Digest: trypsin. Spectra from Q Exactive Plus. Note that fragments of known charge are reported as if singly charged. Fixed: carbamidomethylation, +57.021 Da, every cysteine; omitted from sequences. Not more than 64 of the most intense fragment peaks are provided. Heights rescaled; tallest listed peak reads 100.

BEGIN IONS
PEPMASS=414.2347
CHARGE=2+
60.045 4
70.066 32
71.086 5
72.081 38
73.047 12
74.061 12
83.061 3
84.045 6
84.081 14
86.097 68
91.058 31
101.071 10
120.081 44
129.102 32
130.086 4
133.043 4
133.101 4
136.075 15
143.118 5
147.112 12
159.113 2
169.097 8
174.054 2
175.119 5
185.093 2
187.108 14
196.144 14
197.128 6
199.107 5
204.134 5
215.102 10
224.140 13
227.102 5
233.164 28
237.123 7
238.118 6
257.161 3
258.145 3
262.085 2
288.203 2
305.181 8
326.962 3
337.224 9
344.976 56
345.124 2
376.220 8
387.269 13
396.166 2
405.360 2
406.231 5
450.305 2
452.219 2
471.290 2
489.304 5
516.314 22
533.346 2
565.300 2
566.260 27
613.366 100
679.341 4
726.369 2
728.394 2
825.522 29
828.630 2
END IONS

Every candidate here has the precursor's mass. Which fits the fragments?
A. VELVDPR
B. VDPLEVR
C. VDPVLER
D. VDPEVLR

D, i.e. VDPEVLR. In terms of matched b and y ions, the counts are 2 for A, 5 for B, 5 for C and 7 for D.

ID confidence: very high, 99%
Annotation:
P immonium 70.066
V immonium 72.081
E-H2O immonium 84.045
L/I immonium 86.097
y1 175.119
a2 187.108
b2 215.102
y2 288.203
y3 387.269
y4 516.314
y5 613.366
y6 728.394